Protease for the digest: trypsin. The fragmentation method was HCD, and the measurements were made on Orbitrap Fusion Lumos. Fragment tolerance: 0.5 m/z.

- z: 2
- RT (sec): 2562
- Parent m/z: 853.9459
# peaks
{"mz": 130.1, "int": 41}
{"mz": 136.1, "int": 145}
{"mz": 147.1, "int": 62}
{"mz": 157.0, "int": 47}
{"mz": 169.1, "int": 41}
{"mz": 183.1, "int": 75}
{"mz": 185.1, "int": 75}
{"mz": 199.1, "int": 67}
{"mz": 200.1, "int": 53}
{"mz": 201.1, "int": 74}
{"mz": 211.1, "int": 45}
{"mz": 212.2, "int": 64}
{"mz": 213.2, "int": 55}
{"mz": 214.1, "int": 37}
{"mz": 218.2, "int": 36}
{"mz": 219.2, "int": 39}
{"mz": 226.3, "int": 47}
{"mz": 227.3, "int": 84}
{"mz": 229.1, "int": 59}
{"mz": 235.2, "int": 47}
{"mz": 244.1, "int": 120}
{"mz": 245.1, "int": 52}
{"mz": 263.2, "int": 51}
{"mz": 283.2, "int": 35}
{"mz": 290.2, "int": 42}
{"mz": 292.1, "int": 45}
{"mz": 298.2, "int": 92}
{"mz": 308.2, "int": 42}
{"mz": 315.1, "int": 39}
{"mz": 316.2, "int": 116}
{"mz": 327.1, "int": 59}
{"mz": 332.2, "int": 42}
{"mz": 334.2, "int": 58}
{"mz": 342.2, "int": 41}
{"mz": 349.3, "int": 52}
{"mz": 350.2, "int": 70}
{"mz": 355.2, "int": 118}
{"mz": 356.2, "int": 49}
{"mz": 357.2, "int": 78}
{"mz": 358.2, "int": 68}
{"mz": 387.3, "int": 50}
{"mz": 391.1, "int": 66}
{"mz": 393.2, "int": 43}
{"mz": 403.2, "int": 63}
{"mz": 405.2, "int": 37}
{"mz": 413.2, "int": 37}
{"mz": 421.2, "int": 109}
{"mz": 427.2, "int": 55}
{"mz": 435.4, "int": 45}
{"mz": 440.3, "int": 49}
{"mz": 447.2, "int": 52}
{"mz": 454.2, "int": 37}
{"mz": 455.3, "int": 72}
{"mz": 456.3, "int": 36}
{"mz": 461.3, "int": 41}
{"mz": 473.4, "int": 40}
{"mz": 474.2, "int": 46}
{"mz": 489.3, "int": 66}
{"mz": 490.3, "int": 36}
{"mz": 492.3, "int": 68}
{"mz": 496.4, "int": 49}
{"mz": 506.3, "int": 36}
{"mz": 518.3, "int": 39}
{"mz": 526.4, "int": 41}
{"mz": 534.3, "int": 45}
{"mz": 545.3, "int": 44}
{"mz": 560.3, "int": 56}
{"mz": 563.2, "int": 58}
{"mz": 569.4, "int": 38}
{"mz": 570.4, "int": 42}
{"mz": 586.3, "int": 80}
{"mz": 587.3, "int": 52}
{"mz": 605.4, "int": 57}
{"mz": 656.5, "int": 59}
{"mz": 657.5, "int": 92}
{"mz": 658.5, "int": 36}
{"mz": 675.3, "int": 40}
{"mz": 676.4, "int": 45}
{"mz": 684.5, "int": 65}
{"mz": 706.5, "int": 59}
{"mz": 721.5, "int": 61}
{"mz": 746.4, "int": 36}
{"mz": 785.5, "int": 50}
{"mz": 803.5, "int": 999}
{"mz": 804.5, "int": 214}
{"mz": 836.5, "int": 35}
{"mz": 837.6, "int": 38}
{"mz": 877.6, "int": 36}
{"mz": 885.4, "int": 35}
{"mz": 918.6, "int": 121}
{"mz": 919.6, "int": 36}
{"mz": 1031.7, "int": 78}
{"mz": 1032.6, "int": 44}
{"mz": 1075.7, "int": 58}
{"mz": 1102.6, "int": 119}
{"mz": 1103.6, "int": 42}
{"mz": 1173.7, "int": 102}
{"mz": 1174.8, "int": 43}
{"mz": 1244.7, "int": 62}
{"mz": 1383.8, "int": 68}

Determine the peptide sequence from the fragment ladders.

The precursor at m/z 853.9459, charge 2+, has a neutral mass of 1705.877 Da.

Starting from water plus a proton (19.018), the y series reads from the C-terminus:
y1 147.1: +128.1 = K/Q
y2 218.2: +71.1 = A
y3 349.3: +131.1 = M
y4 496.4: +147.1 = F
y6 706.5: +210.1 = possibly L/I + P (order not shown)
y7 803.5: +97.0 = P
y8 918.6: +115.1 = D
y9 1031.7: +113.1 = L/I
y10 1102.6: +70.9 = A
y11 1173.7: +71.1 = A
y12 1244.7: +71.0 = A
Gap from the last y ion to MH+: 462.2 = a gap (residues unknown)

b ladder as read from the N-terminus, with a proton (1.007) as the base:
b(n) 316.2: +315.2 = possibly E + W (order not shown)
b(n) 534.3: +218.1 = possibly A + F, or A + M(+15.99), or C + D, or M + S (order not shown)
b(n) 605.4: +71.1 = A
b(n) 676.4: +71.0 = A

Given the precursor mass, the b ion at 316.2 and the y ion at 1244.7 break bonds that are 147.0 apart: F

Reading, N- to C-terminus: [gap 315.2]FAAALDP[gap 210.1]FMA(K/Q) (unresolved stretches are given as masses). Each L may be isoleucine.

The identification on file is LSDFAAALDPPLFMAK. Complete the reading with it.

- LSD: calculated 315.143, observed 315.2
- PL: calculated 210.137, observed 210.1
Calculated mass 1705.875 Da; observed 1705.877 Da.

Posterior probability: 0.99
Interpreted peaks: y1 147.1; y2 218.2; y3 349.3; y4 496.4; y6 706.5; y7 803.5; y8 918.6; y9 1031.7; y10 1102.6; y11 1173.7; y12 1244.7; b3 316.2; b5 534.3; b6 605.4; b7 676.4; y7-H2O 785.5; b2-H2O 183.1; b3-H2O 298.2; a5 506.3; y7 M+1 804.5; y8 M+1 919.6; y9 M+1 1032.6; y10 M+1 1103.6; y11 M+1 1174.8